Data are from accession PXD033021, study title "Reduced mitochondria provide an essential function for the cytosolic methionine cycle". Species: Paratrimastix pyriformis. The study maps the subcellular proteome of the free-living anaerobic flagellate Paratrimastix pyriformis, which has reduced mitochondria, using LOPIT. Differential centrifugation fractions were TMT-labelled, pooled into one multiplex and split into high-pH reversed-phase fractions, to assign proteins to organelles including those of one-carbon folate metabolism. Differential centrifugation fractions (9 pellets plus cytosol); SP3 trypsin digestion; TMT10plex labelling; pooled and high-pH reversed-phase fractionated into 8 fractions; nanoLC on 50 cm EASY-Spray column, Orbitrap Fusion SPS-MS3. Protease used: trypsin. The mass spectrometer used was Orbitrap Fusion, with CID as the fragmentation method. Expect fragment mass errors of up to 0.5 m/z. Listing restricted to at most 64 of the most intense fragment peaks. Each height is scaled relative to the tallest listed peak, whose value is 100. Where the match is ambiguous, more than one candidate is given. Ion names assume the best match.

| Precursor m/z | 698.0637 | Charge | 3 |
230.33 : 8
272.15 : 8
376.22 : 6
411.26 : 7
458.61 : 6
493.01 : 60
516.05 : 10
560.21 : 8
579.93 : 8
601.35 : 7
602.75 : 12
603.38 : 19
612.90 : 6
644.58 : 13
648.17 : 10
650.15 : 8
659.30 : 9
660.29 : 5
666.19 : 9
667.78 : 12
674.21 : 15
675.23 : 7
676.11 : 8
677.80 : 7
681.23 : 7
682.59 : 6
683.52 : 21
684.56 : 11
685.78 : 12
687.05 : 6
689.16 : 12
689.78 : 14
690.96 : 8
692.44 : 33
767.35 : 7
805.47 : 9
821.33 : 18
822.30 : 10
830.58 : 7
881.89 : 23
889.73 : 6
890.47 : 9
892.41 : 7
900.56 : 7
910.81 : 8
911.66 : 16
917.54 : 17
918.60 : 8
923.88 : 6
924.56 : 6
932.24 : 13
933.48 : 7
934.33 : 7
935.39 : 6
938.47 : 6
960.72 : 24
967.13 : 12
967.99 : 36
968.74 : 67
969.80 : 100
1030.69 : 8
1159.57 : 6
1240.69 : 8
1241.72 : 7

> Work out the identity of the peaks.
- y2 +PR, 272.15
- y5 +C[Carbamidomethyl]QK[TMT6plex], 917.54
- y6 +L, 1030.69
- y6^2, 516.05
- y12^2, 881.89
- b3 +[TMT6plex]-TTQ, 560.21
- b4 +N, 674.21
- b5 +F, 821.33
- b6 +L, 934.33
- b11^2, 910.81
- b9-18^2, 659.30
- b4 isotope, 675.23
- b5 isotope, 822.30
- y5 isotope, 918.60

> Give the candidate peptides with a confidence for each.
1. [TMT6plex]-TTQNFLQLC[Carbamidomethyl]QK[TMT6plex]PR (very high)

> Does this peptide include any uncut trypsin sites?
No missed sites.